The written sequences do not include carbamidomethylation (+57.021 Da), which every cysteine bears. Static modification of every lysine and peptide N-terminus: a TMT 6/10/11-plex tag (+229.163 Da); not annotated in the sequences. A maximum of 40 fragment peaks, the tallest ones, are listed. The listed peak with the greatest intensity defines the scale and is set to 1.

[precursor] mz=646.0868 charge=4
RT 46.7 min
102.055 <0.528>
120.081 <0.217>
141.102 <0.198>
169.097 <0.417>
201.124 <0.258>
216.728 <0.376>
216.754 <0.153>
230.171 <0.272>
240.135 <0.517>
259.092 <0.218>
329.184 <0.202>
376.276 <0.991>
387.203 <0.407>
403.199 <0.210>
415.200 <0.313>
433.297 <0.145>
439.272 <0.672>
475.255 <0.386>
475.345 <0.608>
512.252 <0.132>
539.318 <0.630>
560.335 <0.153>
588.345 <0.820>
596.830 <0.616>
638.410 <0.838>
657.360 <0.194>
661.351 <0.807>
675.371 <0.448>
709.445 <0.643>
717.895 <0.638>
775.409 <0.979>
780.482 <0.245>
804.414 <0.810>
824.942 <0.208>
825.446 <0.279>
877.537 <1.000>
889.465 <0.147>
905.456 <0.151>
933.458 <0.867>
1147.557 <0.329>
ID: MNLSEEVDLEDYVARPDK 0.99
Modifications: only the fixed ones; Calculated mass: 2580.3147 Da; Precursor mass error: +1.3 ppm; Share of listed intensity explained: 58%; Cleavages seen: 11 of 17; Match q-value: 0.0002; Protein: 26S proteasome regulatory subunit 6B (Psmc4, Q63570); Protein positions: 352-369; Organism: Rattus norvegicus
Interpreted peaks:
102.055 <0.528> Imm-E
120.081 <0.217> ?
141.102 <0.198> ?
169.097 <0.417> ?
201.124 <0.258> int. LS
216.728 <0.376> ?
216.754 <0.153> ?
230.171 <0.272> whole tag
240.135 <0.517> ?
259.092 <0.218> int. EE
329.184 <0.202> ?
376.276 <0.991> y1
387.203 <0.407> ?
403.199 <0.210> ?
415.200 <0.313> ?
433.297 <0.145> ?
439.272 <0.672> ?
475.255 <0.386> b2
475.345 <0.608> ?
512.252 <0.132> ?
539.318 <0.630> y7 2+
560.335 <0.153> ?
588.345 <0.820> b3
596.830 <0.616> y8 2+
638.410 <0.838> ?
657.360 <0.194> b4-H2O
661.351 <0.807> y9 2+
675.371 <0.448> b4
709.445 <0.643> ?
717.895 <0.638> y10 2+
775.409 <0.979> y11 2+
780.482 <0.245> ?
804.414 <0.810> b5
824.942 <0.208> y12 2+
825.446 <0.279> y12 2+ iso1
877.537 <1.000> ?
889.465 <0.147> y13 2+
905.456 <0.151> ?
933.458 <0.867> b6
1147.557 <0.329> b8

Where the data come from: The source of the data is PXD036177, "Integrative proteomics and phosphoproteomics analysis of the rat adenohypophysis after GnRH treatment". The sample comes from Rattus norvegicus. Recorded for this sample: material: adenohypophysis; multiplexed conditions: negative control and GnRH (gonadorelin) treated. Digestion: trypsin. Note that the data were acquired on Q Exactive HF with HCD fragmentation.